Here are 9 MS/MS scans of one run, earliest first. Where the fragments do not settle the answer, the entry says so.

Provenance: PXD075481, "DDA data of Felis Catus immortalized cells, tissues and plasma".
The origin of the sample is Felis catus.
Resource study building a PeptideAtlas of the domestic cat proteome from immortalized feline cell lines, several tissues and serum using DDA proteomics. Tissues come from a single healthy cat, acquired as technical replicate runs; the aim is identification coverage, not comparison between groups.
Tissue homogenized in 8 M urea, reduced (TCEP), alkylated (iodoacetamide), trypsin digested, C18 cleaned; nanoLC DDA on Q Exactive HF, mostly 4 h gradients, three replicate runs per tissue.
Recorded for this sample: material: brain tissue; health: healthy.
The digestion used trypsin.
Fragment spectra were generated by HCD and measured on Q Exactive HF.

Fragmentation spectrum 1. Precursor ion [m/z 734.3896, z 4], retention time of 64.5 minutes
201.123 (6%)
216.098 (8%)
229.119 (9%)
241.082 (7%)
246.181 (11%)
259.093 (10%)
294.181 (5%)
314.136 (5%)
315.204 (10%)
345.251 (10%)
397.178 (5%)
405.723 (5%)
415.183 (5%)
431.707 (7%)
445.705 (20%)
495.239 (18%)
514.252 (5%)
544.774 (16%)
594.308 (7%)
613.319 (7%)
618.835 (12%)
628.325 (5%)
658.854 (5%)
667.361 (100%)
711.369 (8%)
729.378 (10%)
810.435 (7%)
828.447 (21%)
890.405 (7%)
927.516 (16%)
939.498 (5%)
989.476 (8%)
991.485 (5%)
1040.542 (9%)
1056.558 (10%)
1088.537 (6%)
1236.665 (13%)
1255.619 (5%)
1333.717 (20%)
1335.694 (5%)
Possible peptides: {"KSVPSETVVEESSAGLPPVTDENHVVVK isolated at M+1": "90%"}
Explained intensity: 77%
Backbone bonds with an ion: 12 of 27
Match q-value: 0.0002
Stretches of unproven order: K1-V3, P4-E6, E11-L16, P18-V19, D21-V25, V27-K28
Identified fragments: int(TV) at 201.123 | int(SAG) at 216.098 | int(VE) at 229.119 | int(EE-H2O) at 241.082 | y2 at 246.181 | int(EE) at 259.093 | int(PPV) at 294.181 | int(PSE) at 314.136 | b3 at 315.204 | y3 at 345.251 | b8-H2O^2+ at 405.723 | int(PSET) at 415.183 | int(PSETV) at 514.252 | int(PSETVV) at 613.319 | y11^2+ at 618.835 | b6 at 628.325 | y12-NH3^2+ at 658.854 | y12^2+ at 667.361 | b7-H2O at 711.369 | b7 at 729.378 | b8-H2O at 810.435 | b8 at 828.447 | b9 at 927.516 | y8 at 939.498 | y9 at 1040.542 | b10 at 1056.558 | y11 at 1236.665 | b12-NH3 at 1255.619 | y12 at 1333.717

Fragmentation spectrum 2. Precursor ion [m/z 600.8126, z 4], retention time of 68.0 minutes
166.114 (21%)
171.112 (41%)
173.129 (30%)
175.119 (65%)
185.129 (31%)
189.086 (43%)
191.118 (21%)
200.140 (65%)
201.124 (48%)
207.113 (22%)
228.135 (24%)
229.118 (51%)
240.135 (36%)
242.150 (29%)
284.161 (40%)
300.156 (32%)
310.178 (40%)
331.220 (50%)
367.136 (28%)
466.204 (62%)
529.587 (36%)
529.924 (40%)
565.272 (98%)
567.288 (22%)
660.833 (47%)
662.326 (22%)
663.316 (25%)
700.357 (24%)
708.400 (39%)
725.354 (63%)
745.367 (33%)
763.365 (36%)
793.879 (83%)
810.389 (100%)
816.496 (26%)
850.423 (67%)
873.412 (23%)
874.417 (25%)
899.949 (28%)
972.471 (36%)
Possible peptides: {"TSLAVEVLHESESGGSEIKDRR isolated at M+1": "90%"}
Explained intensity: 39%
Backbone bonds with an ion: 8 of 21
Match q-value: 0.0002
Stretches of unproven order: T1-S2, L3-E6, S11-D20
Identified fragments: y2^2+ at 166.114 | y1 at 175.119 | b2 at 189.086 | b3-H2O at 284.161 | int(AVE) at 300.156 | y2 at 331.220 | y14^3+ at 529.587 | y14^3+ 13C at 529.924 | y15^3+ at 567.288 | y12^2+ at 660.833 | y13^2+ at 725.354 | y14^2+ at 793.879 | y15^2+ at 850.423 | y16^2+ at 899.949

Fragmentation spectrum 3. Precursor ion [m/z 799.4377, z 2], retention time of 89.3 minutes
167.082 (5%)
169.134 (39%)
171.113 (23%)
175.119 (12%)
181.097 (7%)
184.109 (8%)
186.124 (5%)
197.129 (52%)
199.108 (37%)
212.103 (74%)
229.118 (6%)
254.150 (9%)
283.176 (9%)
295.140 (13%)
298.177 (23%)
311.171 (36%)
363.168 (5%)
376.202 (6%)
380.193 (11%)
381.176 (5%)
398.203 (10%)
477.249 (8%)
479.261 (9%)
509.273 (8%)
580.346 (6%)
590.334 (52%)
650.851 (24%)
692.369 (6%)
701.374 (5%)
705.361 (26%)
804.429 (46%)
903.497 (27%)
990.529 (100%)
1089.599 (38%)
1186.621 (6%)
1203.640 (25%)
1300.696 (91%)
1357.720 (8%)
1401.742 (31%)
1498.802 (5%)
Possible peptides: {"SPLNPVLADETGRVK isolated at M+2": "25%", "GPAPAPPQAPSARAPGR": "5%"}
Identified fragments for the leading candidate: b2-H2O at 167.082 | b3 at 298.177 | b5 at 509.273 | b6-H2O at 590.334 | y7 at 804.429

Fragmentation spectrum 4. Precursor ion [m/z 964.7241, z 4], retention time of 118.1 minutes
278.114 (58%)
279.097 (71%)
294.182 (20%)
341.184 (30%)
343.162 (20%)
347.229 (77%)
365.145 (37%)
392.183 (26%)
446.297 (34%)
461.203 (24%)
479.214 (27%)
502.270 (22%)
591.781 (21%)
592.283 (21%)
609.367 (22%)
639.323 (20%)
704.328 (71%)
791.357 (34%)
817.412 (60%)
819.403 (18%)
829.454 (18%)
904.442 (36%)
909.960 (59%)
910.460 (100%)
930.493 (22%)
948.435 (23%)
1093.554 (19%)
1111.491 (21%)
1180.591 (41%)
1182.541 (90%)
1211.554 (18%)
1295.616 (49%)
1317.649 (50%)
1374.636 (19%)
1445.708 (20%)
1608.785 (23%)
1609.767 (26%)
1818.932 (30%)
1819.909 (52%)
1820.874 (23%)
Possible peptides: {"YDISPDKEYALFSYNVEPIYQHSYTGYYVLSK isolated at M+3": "85%", "YDISPDKEYALFSYN[Deamidated]VEPIYQHSYTGYYVLSK isolated at M+2": "10%"}
Explained intensity: 76%
Backbone bonds with an ion: 18 of 31
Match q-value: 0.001
Stretches of unproven order: Y1-D2, P5-E8, F12-E17, P18-I19, G26-Y27, L30-K32
Identified fragments for the leading candidate: int(YN) at 278.114 | b2 at 279.097 | int(PDK) at 341.184 | int(NVE) at 343.162 | y3 at 347.229 | int(SYN) at 365.145 | b3 at 392.183 | y4 at 446.297 | b4-H2O at 461.203 | b4 at 479.214 | int(PIYQ) at 502.270 | y5 at 609.367 | int(PIYQH) at 639.323 | int(PDKEYA) at 704.328 | y7 at 829.454 | y15^2+ at 909.960 | y15^2+ 13C at 910.460 | y8 at 930.493 | b8 at 948.435 | y9 at 1093.554 | b9 at 1111.491 | y10 at 1180.591 | b10 at 1182.541 | b11 at 1295.616 | y11 at 1317.649 | y12 at 1445.708 | y13 at 1608.785 | y15 at 1818.932

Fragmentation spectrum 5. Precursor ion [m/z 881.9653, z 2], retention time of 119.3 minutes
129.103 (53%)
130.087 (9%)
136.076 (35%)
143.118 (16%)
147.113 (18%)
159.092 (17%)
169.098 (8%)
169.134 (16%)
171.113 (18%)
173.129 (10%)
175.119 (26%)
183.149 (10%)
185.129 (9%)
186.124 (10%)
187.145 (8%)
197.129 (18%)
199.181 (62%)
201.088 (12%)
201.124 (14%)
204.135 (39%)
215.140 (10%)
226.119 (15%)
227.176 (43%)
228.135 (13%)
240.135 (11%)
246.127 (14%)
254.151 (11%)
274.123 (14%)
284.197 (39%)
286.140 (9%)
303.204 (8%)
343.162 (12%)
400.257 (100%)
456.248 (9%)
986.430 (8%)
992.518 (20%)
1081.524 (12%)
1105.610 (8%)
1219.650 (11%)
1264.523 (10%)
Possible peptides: {"ILGLGDLGCYGMGIPVGK": "90%"}
Error: +0.2 ppm
Explained intensity: 71%
Backbone bonds with an ion: 7 of 17
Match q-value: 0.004
Stretches of unproven order: L4-L7, G8-I14
Identified fragments: y1-H2O at 129.103 | y1-NH3 at 130.087 | Imm-Y at 136.076 | int(LG-CO) at 143.118 | y1 at 147.113 | int(PV-CO) at 169.134 | int(LG) at 171.113 | y2-H2O at 186.124 | int(PV) at 197.129 | a2 at 199.181 | y2 at 204.135 | b2 at 227.176 | int(GLG) at 228.135 | int(PVG) at 254.151 | int(LGC) at 274.123 | b3 at 284.197 | int(LGD) at 286.140 | y3 at 303.204 | int(GLGD) at 343.162 | y4 at 400.257 | y11 at 1081.524

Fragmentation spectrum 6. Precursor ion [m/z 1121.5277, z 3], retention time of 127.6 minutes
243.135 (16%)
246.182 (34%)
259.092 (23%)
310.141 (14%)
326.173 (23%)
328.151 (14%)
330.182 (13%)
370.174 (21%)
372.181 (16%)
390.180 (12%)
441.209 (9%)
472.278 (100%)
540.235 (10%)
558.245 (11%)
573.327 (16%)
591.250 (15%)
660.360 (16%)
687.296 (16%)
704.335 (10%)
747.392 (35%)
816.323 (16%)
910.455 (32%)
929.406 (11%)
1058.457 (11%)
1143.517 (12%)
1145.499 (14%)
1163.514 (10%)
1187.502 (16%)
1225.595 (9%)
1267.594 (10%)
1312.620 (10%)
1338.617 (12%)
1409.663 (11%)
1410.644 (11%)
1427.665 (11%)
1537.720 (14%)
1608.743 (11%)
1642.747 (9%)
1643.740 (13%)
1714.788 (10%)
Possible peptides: {"ISFPETTEEELEEIASEN[Deamidated]SDSIYSSTPEVK isolated at M+1": "70%", "ISFPETTEEELEEIASENSDSIYSSTPEVK isolated at M+2": "20%"}
Identified fragments for the leading candidate: int(EL) at 243.135 | y2 at 246.182 | int(EE) at 259.092 | int(PET-H2O) at 310.141 | int(PEV) at 326.173 | int(PET) at 328.151 | b3-H2O at 330.182 | int(EEL) at 372.181 | y4 at 472.278 | int(PETTE) at 558.245 | y5 at 573.327 | y6 at 660.360 | y7 at 747.392 | y8 at 910.455 | b10-H2O at 1145.499 | b10 at 1163.514 | y11 at 1225.595 | y13-NH3 at 1410.644 | y13 at 1427.665 | y15 at 1643.740 | y16 at 1714.788

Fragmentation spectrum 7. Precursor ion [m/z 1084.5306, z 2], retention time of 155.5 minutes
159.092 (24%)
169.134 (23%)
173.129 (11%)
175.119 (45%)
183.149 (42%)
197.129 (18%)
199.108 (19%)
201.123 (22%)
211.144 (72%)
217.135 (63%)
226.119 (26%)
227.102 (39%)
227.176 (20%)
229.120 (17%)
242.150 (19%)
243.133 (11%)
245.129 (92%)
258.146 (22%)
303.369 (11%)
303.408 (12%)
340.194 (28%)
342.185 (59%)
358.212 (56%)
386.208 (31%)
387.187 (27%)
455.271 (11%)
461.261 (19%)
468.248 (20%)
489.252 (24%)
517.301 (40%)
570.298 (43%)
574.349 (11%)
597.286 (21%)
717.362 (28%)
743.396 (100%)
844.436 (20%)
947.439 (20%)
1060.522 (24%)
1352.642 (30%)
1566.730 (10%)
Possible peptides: {"FPLMLDVYELCTPELQEK": "99%"}
Error: -5.3 ppm
Explained intensity: 78%
Backbone bonds with an ion: 11 of 17
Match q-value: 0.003
Stretches of unproven order: F1-P2, Y8-E9, P13-E14, L15-K18
Identified fragments: int(PL-CO) at 183.149 | int(TP) at 199.108 | int(LD-CO) at 201.123 | int(PL) at 211.144 | a2 at 217.135 | int(PE) at 227.102 | int(LD) at 229.120 | int(LQ) at 242.150 | int(EL) at 243.133 | b2 at 245.129 | y2-H2O at 258.146 | int(PLM) at 342.185 | b3 at 358.212 | y3-H2O at 386.208 | y3-NH3 at 387.187 | int(PLML) at 455.271 | b4 at 489.252 | y4 at 517.301 | int(PLMLD) at 570.298 | int(PELQE) at 597.286 | b6 at 717.362 | y6 at 743.396 | y7 at 844.436 | y8 at 947.439 | y9 at 1060.522 | y11 at 1352.642 | y13 at 1566.730

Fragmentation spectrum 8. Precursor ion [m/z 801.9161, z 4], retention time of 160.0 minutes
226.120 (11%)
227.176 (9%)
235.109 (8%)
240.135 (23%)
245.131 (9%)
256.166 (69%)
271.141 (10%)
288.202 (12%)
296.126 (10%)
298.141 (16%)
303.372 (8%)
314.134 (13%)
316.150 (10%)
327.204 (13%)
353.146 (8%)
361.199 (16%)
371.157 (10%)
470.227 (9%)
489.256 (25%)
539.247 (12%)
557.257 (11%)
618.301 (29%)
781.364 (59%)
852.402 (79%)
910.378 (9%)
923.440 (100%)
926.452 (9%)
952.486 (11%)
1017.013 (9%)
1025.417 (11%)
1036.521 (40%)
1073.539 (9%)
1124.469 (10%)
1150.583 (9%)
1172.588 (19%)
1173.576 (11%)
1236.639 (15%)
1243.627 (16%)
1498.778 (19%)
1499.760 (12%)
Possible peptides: {"AALAGGTTMILDHVFPDTGVSLLAAYEQWR isolated at M+1": "90%"}
Explained intensity: 70%
Backbone bonds with an ion: 11 of 29
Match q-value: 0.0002
Stretches of unproven order: A1-L3, G5-F15, P16-V20, S21-L22, W29-R30
Identified fragments: int(IL) at 227.176 | int(AY) at 235.109 | y3^2+ at 245.131 | b3 at 256.166 | int(PDT-H2O) at 296.126 | int(PDT) at 314.134 | b4 at 327.204 | y2 at 361.199 | int(PDTG) at 371.157 | int(PDTGV) at 470.227 | y3 at 489.256 | int(PDTGVS) at 557.257 | y4 at 618.301 | y5 at 781.364 | y6 at 852.402 | y7 at 923.440 | y8 at 1036.521 | y20-NH3^2+ at 1150.583 | y10 at 1236.639 | b15 at 1498.778

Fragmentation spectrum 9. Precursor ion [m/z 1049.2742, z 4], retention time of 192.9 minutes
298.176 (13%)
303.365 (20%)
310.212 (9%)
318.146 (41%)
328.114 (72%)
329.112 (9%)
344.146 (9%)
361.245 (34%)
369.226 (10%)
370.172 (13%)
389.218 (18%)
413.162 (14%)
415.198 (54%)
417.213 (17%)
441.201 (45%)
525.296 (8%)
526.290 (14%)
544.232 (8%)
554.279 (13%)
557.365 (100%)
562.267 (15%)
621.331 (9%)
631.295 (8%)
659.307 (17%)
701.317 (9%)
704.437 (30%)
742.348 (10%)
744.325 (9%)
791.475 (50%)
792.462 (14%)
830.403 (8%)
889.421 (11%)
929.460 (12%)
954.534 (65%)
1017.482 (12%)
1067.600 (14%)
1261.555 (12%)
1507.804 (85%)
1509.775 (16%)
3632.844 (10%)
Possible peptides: {"DIWFGTPEGEFVSM[Oxidation]GIISDGNPYGVPDDLLYSFPVTIK isolated at M+2": "50%", "DIWFGTPEGEFVSM[Oxidation]GIISDGN[Deamidated]PYGVPDDLLYSFPVTIK isolated at M+1": "5%"}
Identified fragments for the leading candidate: int(PVT) at 298.176 | int(M[Oxidation]GI) at 318.146 | int(PDD) at 328.114 | int(DDL) at 344.146 | y3 at 361.245 | b3 at 415.198 | int(PYGV) at 417.213 | int(PDDL) at 441.201 | int(PDDLL) at 554.279 | y5 at 557.365 | b4 at 562.267 | int(PEGEFV) at 659.307 | y6 at 704.437 | y7 at 791.475 | y8 at 954.534 | y9 at 1067.600 | b11-H2O at 1261.555 | y13 at 1507.804